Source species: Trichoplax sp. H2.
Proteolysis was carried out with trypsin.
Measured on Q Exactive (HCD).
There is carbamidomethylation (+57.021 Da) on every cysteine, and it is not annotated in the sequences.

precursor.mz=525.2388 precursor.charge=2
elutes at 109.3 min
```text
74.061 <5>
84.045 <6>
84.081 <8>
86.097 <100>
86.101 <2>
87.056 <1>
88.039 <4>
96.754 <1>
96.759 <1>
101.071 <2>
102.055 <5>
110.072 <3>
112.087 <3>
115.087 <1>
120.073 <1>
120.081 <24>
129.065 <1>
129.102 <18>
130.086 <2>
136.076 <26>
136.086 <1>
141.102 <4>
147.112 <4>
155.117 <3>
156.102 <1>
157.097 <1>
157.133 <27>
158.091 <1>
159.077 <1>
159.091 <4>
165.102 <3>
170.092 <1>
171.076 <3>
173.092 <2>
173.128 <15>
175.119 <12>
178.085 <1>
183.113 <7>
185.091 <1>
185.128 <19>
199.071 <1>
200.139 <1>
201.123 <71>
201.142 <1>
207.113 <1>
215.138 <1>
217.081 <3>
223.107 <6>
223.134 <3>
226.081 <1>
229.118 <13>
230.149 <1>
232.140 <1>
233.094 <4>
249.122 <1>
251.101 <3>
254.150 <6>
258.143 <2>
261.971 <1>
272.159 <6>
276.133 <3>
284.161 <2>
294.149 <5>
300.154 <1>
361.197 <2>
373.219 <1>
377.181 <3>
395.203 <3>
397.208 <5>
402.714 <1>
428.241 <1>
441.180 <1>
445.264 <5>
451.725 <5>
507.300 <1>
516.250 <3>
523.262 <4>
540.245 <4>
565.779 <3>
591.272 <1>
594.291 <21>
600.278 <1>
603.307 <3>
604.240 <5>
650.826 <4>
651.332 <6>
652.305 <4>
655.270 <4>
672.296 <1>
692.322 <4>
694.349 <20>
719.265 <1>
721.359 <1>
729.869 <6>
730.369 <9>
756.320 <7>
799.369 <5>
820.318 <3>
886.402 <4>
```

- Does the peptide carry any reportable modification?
  No modification to report.

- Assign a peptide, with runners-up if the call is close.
  YSFEQYGR
P(correct): 0.99

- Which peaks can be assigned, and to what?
  175.119 y1 +R, 232.140 y2 +G, 395.203 y3 +Y, 523.262 y4 +Q, 652.305 y5 +E, 799.369 y6 +F, 886.402 y7 +S, 251.101 b2 +YS, 655.270 b5 +FEQ, 158.091 y1-NH3, 233.094 b2-H2O, 223.107 a2, 84.045 Imm-E-H2O, 101.071 Imm-Q, 102.055 Imm-E, 112.087 Imm-R-NH3, 120.081 Imm-F, 136.076 Imm-Y

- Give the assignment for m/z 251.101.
  The ion b2 gives the peak at m/z 251.101; it corresponds to the first 2 residues (YS), charge 1+.

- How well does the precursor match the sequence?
  The theoretical m/z is 525.2380, which gives an error of +1.6 ppm.

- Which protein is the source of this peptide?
  Uncharacterized protein (TRIADDRAFT_62006, B3SCK6, Trichoplax adhaerens), residues 315 to 322.

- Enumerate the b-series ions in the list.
  b2 and b5.